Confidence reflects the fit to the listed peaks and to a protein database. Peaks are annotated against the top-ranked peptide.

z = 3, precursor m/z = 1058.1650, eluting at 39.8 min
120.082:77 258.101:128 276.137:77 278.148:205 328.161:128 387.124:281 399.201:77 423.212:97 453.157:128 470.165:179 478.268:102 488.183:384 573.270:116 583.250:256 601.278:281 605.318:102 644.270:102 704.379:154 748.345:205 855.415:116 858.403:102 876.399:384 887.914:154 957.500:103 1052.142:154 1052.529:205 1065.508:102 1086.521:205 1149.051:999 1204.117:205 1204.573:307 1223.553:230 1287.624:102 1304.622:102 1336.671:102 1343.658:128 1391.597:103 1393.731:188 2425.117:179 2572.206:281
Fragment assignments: 1149.051 [y21(2+)], 488.183 [b4], 876.399 [b7], 1204.573 [y22-NH3(2+)], 2572.206 [y23], 583.250 [b5-H2O], 1223.553 [y10], 748.345 [b6], 1086.521 [y9], 470.165 [b4-H2O], 2425.117 [y22], 1052.142 [prec-H2O(3+)], 1343.658 [b12-H2O], 478.268 [y4], 1287.624 [b11-NH3], 1304.622 [b11], 1336.671 [y11], 120.082 [immonium F]
Best match: C(+57.02)PETLFQPAFIGMESAGIHETTYNSIMK - 0.90
Mods: carbamidomethylation on C1 | Precursor mass error: +0.5 ppm | Intensity explained: 58% | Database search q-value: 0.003 | Residues whose order the peaks leave open: C1-T4, P8-I11, G12-G17, E20-N24, S25-K28

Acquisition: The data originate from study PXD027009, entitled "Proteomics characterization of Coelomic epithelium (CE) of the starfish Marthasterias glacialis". Sample conditions: organism: Marthasterias glacialis; material: arm perivisceral coelomic epithelium; health: non-regenerating; extract: water-soluble proteins (PBS). The peptides result from digestion with trypsin. Data acquired on TripleTOF 5600.